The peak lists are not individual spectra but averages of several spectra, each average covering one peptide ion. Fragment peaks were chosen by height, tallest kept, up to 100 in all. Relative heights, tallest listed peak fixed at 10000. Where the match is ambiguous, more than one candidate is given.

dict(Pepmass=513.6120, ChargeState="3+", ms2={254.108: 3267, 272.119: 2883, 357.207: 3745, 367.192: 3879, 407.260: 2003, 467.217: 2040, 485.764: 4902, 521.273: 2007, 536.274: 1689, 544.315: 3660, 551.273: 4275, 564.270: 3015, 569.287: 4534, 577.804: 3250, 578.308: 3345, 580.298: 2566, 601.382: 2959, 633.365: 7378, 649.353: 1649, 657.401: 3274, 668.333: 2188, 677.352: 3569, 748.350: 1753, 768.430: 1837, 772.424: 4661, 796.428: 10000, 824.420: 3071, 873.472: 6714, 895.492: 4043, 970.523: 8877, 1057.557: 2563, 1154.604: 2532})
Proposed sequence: PSSLPSPTDLHLFK - 0.99
Mods: none | Explained intensity: 62% | Residues the ladder does not order: P1-S3, L12-K14
Identified fragments: b3-H2O at 254.11, b3 at 272.12, b4-H2O at 367.19, y3 at 407.26, internal TDLH at 467.22, y8++ at 485.76, y4 at 544.32, b6-H2O at 551.27, internal PTDLH at 564.27, b6 at 569.29, y10++ at 577.80, y10++ M+1 at 578.31, y5 at 657.40, internal PTDLHL at 677.35, y6 at 772.42, y7 at 873.47, y8 at 970.52, y9 at 1057.56, y10 at 1154.60

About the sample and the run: Origin (species): Zea mays. Fragmentation method: CID.